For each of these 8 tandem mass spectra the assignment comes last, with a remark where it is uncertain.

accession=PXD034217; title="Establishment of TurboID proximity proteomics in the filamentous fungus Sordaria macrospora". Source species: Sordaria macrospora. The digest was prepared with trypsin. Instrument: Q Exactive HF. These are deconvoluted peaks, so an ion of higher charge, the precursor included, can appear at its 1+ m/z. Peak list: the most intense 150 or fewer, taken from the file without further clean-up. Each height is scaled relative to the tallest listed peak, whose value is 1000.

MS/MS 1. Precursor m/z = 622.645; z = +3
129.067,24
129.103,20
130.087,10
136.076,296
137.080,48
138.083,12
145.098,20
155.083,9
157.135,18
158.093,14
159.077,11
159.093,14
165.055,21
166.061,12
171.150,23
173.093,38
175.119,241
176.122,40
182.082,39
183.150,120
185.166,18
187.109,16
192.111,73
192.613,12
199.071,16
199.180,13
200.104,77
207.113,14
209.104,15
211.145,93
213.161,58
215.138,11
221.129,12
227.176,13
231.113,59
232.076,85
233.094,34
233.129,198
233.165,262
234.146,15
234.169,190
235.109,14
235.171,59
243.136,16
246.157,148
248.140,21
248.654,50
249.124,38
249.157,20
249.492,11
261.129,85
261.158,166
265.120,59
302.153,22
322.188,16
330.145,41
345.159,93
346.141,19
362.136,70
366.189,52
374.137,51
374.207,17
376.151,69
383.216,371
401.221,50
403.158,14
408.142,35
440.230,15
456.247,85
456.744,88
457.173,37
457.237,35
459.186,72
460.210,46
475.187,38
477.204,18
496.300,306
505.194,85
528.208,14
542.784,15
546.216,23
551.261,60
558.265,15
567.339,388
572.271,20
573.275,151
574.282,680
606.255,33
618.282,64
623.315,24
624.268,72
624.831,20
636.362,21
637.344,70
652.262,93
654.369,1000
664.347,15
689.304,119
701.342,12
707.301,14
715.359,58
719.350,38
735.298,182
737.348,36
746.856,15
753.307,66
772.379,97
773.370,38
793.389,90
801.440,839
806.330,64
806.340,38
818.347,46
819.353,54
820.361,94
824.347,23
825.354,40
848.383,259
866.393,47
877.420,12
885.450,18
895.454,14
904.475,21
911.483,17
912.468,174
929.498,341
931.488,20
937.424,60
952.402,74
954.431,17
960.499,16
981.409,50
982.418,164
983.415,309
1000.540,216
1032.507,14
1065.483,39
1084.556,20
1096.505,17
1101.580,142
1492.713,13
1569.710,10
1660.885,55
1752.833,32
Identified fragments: y(1) +R at 175.119, y(2) +A at 246.157, y(3) +H at 383.216, y(3)++ at 192.111, y(4) +L at 496.300, y(4)++ at 248.654, y(5) +A at 567.339, y(6) +S at 654.369, y(7) +F at 801.440, y(7)++ at 401.221, y(8) +Q at 929.498, y(9) +A at 1000.540, y(10) +T at 1101.580, y(11)++ +F at 624.831, y(13) +S[Formyl]E at 1492.713, y(13)++ at 746.856, y(15) +PY at 1752.833, b(2) +LP at 211.145, b(3) +Y at 374.207, b(5) +S[Formyl]E at 618.282, b(7) +FT at 866.393, b(8) +A at 937.424, b(9) +Q at 1065.483, y(1)-NH3 at 158.093, y(3)-NH3 at 366.189, y(6)-H2O at 636.362, y(6)-NH3 at 637.344, y(8)-H2O at 911.483, y(8)-NH3 at 912.468, y(8)-H2O++ at 456.247, y(8)-NH3++ at 456.744, y(10)-NH3 at 1084.556, y(10)-NH3++ at 542.784, b(7)-H2O at 848.383, a(2) at 183.150, internal TA-CO at 145.098, internal TA-H2O at 155.083, internal SA at 159.077, internal TA at 173.093, internal AQ at 200.104, internal FS-CO at 207.113, internal HA at 209.104, internal FT-CO at 221.129, internal FT-H2O at 231.113, internal FS at 235.109, internal FT at 249.124, internal ALH at 322.188, internal PYS[Formyl] at 376.151, internal YS[Formyl]E at 408.142, internal PYS[Formyl]E at 505.194, internal PYS[Formyl]EF at 652.262, internal PYS[Formyl]EFT at 753.307, Imm-Y at 136.076, Imm-Y 13C at 137.080, Imm-Y 13C2 at 138.083, y(1) 13C at 176.122, y(3)++ 13C at 192.613, y(4)++ 13C at 249.157
Rank 1: LPYS[Formyl]EFTAQFSALHAR (prob. 60%) or [Formyl]-LPYSEFTAQFSALHAR (prob. 25%)
Same sequence; the site is what is uncertain.

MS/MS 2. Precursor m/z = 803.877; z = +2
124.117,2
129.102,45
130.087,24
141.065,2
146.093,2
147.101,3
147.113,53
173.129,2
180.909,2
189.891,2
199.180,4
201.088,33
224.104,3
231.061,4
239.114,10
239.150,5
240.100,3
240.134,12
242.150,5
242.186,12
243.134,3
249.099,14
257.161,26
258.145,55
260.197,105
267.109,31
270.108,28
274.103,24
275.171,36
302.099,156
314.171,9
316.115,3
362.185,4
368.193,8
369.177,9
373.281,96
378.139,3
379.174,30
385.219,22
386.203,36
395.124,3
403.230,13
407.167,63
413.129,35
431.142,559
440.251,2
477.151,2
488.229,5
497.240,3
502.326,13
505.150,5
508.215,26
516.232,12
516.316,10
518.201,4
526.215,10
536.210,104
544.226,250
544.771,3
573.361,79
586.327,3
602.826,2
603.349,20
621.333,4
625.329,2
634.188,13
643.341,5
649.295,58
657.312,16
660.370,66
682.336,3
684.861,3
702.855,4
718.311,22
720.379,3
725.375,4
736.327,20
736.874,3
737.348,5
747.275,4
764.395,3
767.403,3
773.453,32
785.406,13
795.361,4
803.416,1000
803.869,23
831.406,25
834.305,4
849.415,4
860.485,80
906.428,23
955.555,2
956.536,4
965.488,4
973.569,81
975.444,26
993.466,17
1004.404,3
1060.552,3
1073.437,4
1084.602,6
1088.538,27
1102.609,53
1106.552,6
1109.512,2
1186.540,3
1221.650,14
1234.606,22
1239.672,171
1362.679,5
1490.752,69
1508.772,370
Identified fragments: y(1) +K at 147.113, y(2) +Q at 275.171, y(3) +Q at 403.230, y(4) +L at 516.316, y(5) +S at 603.349, y(6) +G at 660.370, y(7) +L at 773.453, y(8) +S at 860.485, y(9) +L at 973.569, y(10) +E at 1102.609, y(11) +H at 1239.672, y(12)++ +E at 684.861, y(13)++ +A at 720.379, b(4) at 505.150, b(5) +E at 634.188, b(6) +L at 747.275, b(7) +S at 834.305, b(9) +LG at 1004.404, y(1)-H2O at 129.102, y(1)-NH3 at 130.087, y(2)-H2O at 257.161, y(2)-NH3 at 258.145, y(3)-H2O at 385.219, y(3)-NH3 at 386.203, y(6)-NH3 at 643.341, y(9)-H2O at 955.555, y(9)-NH3 at 956.536, y(10)-H2O at 1084.602, y(11)-H2O at 1221.650, b(2)-H3PO4 at 141.065, b(3)-H3PO4 at 270.108, b(4)-H3PO4 at 407.167, b(5)-H3PO4 at 536.210, b(6)-H3PO4 at 649.295, b(7)-H3PO4 at 736.327, b(8)-H3PO4 at 849.415, b(9)-H3PO4 at 906.428, b(10)-H3PO4 at 993.466, b(10)-H2O at 1073.437, b(10)-H3PO4++ at 497.240, b(11)-H3PO4 at 1106.552, b(12)-H3PO4 at 1234.606, b(13)-H3PO4 at 1362.679, a(4) at 477.151, precursor-NH3++ at 795.361
Rank 1: S[Phospho]AEHELSLGSLQQK (prob. 98%)
Cleavages seen: 13 of 13

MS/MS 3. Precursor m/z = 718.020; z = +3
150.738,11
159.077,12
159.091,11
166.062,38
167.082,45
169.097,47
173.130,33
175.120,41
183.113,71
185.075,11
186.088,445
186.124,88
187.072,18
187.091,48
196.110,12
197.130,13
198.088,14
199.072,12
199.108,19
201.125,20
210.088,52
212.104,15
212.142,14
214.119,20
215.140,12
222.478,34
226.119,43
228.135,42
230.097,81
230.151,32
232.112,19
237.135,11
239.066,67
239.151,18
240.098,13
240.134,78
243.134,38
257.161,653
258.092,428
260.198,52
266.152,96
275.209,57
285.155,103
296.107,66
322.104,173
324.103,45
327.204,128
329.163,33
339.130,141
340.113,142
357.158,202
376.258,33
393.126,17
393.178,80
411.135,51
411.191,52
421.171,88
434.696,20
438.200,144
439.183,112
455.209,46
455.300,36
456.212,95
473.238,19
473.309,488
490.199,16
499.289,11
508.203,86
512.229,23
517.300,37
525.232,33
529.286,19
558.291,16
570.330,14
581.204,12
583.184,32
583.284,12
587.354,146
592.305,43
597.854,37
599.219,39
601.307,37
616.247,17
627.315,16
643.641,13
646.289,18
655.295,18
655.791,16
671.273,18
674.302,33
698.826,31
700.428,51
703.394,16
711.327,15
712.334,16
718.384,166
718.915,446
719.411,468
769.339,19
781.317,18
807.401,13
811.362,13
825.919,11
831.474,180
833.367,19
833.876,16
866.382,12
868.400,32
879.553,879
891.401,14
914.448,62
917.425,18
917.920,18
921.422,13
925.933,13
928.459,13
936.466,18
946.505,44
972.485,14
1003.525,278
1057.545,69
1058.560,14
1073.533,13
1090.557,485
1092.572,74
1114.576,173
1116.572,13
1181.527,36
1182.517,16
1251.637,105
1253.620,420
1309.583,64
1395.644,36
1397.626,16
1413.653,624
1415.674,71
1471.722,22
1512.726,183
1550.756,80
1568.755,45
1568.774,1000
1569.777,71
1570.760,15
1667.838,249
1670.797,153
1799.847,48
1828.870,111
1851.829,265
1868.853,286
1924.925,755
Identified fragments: y(2) +LK at 260.198, y(4) +EQ at 517.300, y(6) +SV at 703.394, y(9)++ +PEQ at 529.286, y(10) +G at 1114.576, y(11) +H at 1251.637, y(13) +GY at 1471.722, y(14) +P at 1568.774, y(15) +V at 1667.838, y(16)++ +C[Carbamidomethyl] at 914.448, y(17) +P at 1924.925, b(3) +AGV at 228.135, y(4)-H2O at 499.289, y(14)-H2O at 1550.756, y(15)-NH3++ at 825.919, internal VPC[Carbamidomethyl] at 357.158, internal PGYHG at 512.229, internal PC[Carbamidomethyl]VPGY at 674.302, y(14) 13C at 1569.777
Rank 1: AGVPC[Carbamidomethyl]VPGYHGPEQSVEQLK (prob. 99%)
Cleavages seen: 11 of 19

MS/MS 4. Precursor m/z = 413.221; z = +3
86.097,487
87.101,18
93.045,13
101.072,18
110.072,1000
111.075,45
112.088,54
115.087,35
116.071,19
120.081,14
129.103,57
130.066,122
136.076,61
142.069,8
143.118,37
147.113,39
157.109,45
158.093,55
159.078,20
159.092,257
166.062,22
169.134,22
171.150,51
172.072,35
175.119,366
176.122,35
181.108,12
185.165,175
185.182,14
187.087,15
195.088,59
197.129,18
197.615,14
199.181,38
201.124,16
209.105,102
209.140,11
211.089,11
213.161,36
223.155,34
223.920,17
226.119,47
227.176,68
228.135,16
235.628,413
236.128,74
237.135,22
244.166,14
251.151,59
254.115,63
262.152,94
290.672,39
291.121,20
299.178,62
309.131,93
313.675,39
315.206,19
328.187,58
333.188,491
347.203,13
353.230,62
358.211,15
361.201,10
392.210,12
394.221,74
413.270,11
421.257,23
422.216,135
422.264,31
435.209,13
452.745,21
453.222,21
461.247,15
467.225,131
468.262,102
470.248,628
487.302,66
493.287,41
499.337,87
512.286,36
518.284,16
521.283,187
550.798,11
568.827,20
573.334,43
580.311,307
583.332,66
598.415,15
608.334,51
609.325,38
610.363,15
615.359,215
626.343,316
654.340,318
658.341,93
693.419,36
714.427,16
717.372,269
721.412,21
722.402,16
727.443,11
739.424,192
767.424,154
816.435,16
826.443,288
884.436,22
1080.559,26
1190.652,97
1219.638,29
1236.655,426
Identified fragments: y(1) +R at 175.119, y(3) +YE at 467.225, y(4) +L at 580.311, y(5) +H at 717.372, y(6) +V at 816.435, y(9)++ +GNI at 550.798, b(2) +HG at 195.088, b(3) +N at 309.131, b(4) +I at 422.216, b(5) +V at 521.283, b(6) +H at 658.341, y(1)-H2O at 157.109, y(1)-NH3 at 158.093, b(3)-H2O at 291.121, a(4) at 394.221, a(5) at 493.287, Imm-L/I at 86.097, Imm-H at 110.072, Imm-R-NH3 at 112.088, Imm-Y at 136.076, Imm-L/I 13C at 87.101, Imm-H 13C at 111.075, y(1) 13C at 176.122
Rank 1: HGNIVHLYER (prob. 99%)
Cleavages seen: 8 of 9

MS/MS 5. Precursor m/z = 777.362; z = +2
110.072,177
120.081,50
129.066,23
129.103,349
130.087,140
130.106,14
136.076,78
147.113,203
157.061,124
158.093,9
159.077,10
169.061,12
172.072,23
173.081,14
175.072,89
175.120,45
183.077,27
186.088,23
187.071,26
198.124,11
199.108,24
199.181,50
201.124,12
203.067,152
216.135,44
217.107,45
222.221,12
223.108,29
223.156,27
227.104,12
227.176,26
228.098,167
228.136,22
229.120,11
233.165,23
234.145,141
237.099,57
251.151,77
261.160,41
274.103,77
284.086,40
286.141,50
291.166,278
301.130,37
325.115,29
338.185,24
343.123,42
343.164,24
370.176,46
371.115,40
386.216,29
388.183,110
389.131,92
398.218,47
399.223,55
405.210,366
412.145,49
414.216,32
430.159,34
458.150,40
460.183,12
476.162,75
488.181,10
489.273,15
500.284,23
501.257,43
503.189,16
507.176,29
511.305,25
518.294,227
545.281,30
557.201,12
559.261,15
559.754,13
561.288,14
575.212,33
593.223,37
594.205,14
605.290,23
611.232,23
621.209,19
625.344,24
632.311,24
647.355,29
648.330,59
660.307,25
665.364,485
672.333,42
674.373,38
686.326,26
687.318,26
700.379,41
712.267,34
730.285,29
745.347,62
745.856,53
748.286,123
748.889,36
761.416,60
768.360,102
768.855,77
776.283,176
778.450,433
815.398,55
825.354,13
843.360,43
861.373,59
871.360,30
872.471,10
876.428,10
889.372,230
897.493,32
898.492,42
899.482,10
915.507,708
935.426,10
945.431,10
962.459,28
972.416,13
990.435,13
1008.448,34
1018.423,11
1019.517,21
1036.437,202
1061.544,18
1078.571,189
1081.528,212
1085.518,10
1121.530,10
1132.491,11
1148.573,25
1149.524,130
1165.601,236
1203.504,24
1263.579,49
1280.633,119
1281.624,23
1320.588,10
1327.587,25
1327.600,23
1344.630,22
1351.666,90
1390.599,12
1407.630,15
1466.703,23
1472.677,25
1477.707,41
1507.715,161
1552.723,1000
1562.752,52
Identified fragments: y(1) +K at 147.113, y(2) +S at 234.145, y(3) +G at 291.166, y(4) +N at 405.210, y(5) +I at 518.294, y(6) +F at 665.364, y(8) +HL at 915.507, y(9) +Y at 1078.571, y(10) +S at 1165.601, y(11) +D at 1280.633, y(12) +A at 1351.666, b(2) +[Formyl]-SS at 203.067, b(3) +A at 274.103, b(4) +D at 389.131, b(5) +S at 476.162, b(8) +YHL at 889.372, b(9) +F at 1036.437, b(10) +I at 1149.524, b(12) +NG at 1320.588, b(13) +S at 1407.630, y(1)-H2O at 129.103, y(1)-NH3 at 130.087, y(2)-H2O at 216.135, y(4)-NH3 at 388.183, y(5)-H2O at 500.284, y(6)-H2O at 647.355, y(6)-NH3 at 648.330, y(7)-NH3 at 761.416, y(8)-H2O at 897.493, y(9)-NH3 at 1061.544, y(10)-NH3 at 1148.573, y(11)-NH3++ at 632.311, b(5)-H2O at 458.150, b(8)-H2O at 871.360, b(9)-H2O at 1018.423, b(13)-NH3 at 1390.599, a(2) at 175.072, a(8) at 861.373, a(9) at 1008.448, a(10) at 1121.530, precursor-H2O++ at 768.360, internal SA at 159.077, internal NG at 172.072, internal AD at 187.071, internal HL-CO at 223.156, internal IN at 228.136, internal LF-CO at 233.165, internal HL at 251.151, internal LF at 261.160, internal YH at 301.130, internal HLF at 398.218, internal YHL at 414.216, internal DSYH at 503.189, internal HLFI at 511.305, Imm-H at 110.072, Imm-F at 120.081, Imm-Y at 136.076, y(1)-H2O 13C at 130.106, precursor-H2O++ 13C at 768.855
Rank 1: [Formyl]-SSADSYHLFINGSK (prob. 45%) or SS[Formyl]ADSYHLFINGSK (prob. 20%) or S[Formyl]SADSYHLFINGSK (prob. 20%)
Same sequence; the site is what is uncertain.

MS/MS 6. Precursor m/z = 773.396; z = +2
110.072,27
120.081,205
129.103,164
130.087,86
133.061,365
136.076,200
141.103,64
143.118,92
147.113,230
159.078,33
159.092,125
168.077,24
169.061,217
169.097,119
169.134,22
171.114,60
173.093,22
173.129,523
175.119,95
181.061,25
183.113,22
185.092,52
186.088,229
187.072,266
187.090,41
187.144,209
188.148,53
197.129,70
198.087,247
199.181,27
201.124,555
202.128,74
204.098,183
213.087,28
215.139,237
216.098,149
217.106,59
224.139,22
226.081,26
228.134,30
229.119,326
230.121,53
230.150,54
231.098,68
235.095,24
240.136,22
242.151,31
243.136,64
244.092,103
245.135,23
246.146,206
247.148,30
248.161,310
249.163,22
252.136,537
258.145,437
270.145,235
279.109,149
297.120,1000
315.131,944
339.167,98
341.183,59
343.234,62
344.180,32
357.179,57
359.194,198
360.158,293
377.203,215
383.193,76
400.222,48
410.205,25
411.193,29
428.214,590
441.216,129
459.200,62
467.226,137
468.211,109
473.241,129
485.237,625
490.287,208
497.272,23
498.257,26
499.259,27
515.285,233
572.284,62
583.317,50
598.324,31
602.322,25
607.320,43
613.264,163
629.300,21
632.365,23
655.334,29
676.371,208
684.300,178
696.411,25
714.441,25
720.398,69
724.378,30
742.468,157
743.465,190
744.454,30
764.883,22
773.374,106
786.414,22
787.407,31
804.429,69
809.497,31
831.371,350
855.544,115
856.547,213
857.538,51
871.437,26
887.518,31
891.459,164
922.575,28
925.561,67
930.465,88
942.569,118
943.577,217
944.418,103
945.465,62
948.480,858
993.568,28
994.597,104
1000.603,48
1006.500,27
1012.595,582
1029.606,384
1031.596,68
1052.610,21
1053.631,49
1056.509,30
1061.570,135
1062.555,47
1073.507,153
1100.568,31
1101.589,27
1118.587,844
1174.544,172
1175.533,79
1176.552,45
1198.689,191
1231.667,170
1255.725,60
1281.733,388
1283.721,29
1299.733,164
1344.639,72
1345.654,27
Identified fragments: y(1) +K at 147.113, y(3) +YM at 441.216, y(5) +GD at 613.264, y(6) +A at 684.300, y(7) +F at 831.371, y(9) +EI at 1073.507, y(10) +T at 1174.544, y(12) +GL at 1344.639, b(2) +SL at 201.124, b(3) +G at 258.145, y(1)-H2O at 129.103, y(1)-NH3 at 130.087, b(2)-H2O at 183.113, b(3)-H2O at 240.136, b(6)-H2O at 583.317, a(2) at 173.129, a(3) at 230.150, Imm-F at 120.081, Imm-Y at 136.076, b(2) 13C at 202.128, y(12) 13C at 1345.654
Rank 1: SLGLTEIFAGDYMK picked at isotope +1 (prob. 90%)
Cleavages seen: 9 of 13

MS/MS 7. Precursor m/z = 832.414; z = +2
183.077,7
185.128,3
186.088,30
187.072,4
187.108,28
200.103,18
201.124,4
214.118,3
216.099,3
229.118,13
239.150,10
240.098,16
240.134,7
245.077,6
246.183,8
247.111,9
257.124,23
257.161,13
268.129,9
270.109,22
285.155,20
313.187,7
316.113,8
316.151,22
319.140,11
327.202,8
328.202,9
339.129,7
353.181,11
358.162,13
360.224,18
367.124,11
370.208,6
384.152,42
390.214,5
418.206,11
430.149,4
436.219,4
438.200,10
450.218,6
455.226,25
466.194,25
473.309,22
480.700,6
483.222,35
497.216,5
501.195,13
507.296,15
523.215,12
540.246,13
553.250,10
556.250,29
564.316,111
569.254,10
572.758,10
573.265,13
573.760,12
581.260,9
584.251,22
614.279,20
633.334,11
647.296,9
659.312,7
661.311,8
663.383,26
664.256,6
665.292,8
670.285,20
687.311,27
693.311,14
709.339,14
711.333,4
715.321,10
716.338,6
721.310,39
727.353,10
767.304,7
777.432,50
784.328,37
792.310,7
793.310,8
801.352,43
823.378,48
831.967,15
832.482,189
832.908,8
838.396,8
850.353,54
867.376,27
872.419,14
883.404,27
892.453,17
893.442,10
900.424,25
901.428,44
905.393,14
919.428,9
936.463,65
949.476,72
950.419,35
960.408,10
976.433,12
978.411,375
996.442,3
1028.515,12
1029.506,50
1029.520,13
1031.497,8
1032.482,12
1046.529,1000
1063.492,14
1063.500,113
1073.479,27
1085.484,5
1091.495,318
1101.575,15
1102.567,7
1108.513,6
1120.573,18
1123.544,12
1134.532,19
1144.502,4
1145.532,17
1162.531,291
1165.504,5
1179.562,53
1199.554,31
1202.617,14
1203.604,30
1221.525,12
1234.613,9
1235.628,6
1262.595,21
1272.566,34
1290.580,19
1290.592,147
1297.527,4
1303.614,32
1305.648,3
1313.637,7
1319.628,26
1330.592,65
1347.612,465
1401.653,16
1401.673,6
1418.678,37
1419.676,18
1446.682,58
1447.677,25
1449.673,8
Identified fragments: y(4) at 450.218, y(7) +GTT at 709.339, y(8) +N at 823.378, y(9) +I at 936.463, y(11) +AI at 1120.573, y(12) +N at 1234.613, b(2) +ID at 229.118, b(3) +E at 358.162, b(6) +ANA at 614.279, b(7) +I at 727.353, y(9)-NH3 at 919.428, a(2) at 201.124
Rank 1: IDEANAIINGTTDTSK picked at isotope +1 (prob. 70%)

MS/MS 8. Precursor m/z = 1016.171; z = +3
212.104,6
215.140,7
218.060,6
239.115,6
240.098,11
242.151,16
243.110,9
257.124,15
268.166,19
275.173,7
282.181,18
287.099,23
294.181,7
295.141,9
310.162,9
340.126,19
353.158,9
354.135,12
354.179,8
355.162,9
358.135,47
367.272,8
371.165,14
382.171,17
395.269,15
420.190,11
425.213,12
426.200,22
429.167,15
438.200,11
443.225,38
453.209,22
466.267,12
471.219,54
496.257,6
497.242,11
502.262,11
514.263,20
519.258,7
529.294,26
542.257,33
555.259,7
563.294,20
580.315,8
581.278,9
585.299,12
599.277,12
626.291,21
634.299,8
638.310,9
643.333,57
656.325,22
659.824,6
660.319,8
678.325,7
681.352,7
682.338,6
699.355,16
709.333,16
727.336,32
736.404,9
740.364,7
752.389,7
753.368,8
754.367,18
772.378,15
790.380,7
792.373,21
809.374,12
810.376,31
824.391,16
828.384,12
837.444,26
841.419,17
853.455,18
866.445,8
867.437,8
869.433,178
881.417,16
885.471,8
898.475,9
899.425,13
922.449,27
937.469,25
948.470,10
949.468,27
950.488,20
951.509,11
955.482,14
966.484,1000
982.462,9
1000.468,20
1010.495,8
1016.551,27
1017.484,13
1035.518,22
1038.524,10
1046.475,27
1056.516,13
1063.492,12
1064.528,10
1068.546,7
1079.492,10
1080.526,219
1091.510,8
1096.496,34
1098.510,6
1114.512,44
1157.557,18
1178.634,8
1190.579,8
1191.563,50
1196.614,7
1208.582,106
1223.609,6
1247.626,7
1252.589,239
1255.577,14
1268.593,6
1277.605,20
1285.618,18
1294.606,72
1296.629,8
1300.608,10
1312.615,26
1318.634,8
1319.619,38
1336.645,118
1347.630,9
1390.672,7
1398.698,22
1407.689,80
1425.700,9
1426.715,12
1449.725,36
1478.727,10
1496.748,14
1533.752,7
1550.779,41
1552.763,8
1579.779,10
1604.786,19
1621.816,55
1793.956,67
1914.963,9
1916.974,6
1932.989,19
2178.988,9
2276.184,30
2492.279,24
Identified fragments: y(2) +K[Biotin]R at 529.294, y(3) +N at 643.333, y(4) +E at 772.378, y(5) +P at 869.433, y(6) +P at 966.484, y(7) +N at 1080.526, y(8) +Q at 1208.582, y(9) +Q at 1336.645, y(10) +L at 1449.725, y(11) +T at 1550.779, y(12) +A at 1621.816, y(15) +PTI at 1932.989, b(4) at 287.099, b(5) +A at 358.135, b(6) +I at 471.219, b(7) +A at 542.257, b(8) +G at 599.277, b(10) +GA at 727.336, b(11) +T at 828.384, b(12) +A at 899.425, b(13) +T at 1000.468, b(14) +N at 1114.512, b(16) +PT at 1312.615, b(17) +I at 1425.700, b(18) +A at 1496.748, y(4)-H2O at 754.367, y(6)-H2O at 948.470, y(6)-NH3 at 949.468, y(7)-NH3 at 1063.492, y(8)-H2O at 1190.579, y(8)-NH3 at 1191.563, y(9)-H2O at 1318.634, y(9)-NH3 at 1319.619, y(9)-H2O++ at 659.824, y(9)-NH3++ at 660.319, y(11)-NH3 at 1533.752, y(12)-NH3 at 1604.786, y(15)-H2O at 1914.963, b(5)-H2O at 340.126, b(6)-H2O at 453.209, b(10)-H2O at 709.333, b(11)-H2O at 810.376, b(12)-H2O at 881.417, b(13)-H2O at 982.462, b(14)-H2O at 1096.496, b(16)-H2O at 1294.606, b(17)-H2O at 1407.689, b(18)-H2O at 1478.727, b(19)-H2O at 1579.779, a(6) at 443.225, a(7) at 514.263, precursor-NH3+++ at 1010.495, internal NP at 212.104, internal TI at 215.140, internal LQ at 242.151, internal QN at 243.110, internal QQ at 257.124, internal QQN at 371.165, internal NPPE at 438.200, internal PPENK[Biotin] at 792.373, b(17) 13C at 1426.715
Rank 1: GGGDAIAGGATATNPTIATLQQNPPENK[Biotin]R (prob. 90%)
Cleavages seen: 22 of 28